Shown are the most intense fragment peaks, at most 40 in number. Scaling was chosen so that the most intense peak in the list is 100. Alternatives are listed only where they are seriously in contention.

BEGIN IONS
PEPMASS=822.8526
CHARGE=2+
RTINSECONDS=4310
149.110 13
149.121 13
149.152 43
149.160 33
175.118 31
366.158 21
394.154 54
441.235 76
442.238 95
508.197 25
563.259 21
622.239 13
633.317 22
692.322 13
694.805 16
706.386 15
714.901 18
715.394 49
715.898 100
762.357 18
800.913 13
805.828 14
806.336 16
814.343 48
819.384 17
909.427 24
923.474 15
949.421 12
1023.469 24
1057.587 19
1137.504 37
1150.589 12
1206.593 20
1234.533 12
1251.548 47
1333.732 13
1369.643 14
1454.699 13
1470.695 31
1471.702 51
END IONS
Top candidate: C(pyrocam)LHNNNFENALC(cam)R (75%)
Peak annotations: 394.154 = b3+, 814.343 = prec-NH3++, 1251.548 = y10+, 1137.504 = y9+, 175.118 = y1+, 508.197 = b4+, 1023.469 = y8+, 909.427 = y7+, 633.317 = y5+, 366.158 = a3+, 762.357 = y6+, 694.805 = y11++, 622.239 = b5+, 1234.533 = y10-NH3+

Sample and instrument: Derived from Homo sapiens. Sample conditions: material: retinal pigment epithelium, organelle-enriched fraction; clinical group: no AMD (Minnesota Grading System stage 1). Digested with trypsin. What were the spectra measured on? Orbitrap Fusion Lumos.